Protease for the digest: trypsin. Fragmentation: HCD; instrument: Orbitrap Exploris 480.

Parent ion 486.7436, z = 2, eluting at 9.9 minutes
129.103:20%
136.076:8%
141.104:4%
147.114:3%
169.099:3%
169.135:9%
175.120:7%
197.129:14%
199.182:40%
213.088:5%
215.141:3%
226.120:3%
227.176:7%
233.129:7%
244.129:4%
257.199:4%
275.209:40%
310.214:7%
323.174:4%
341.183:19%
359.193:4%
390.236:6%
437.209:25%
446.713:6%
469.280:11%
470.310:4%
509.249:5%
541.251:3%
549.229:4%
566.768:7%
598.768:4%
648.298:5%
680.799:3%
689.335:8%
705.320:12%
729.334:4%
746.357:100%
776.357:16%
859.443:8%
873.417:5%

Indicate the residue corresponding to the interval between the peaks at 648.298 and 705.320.
Here the gap is 57.022, a match for glycine (G) with its residue mass of 57.021.

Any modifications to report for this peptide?
The answer is no.

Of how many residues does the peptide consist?
Its length is 10 residues.

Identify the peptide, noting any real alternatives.
VPAGVDDGSR
Est. probability: 0.99

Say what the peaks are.
175.12 y1+ | 549.23 y5+ | 648.30 y6+ | 705.32 y7+ | 776.36 y8+ | 873.42 y9+ | 437.21 y9++ | 197.13 b2+ | 169.14 a2+ | 226.12 int(PAG)

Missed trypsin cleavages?
There are none.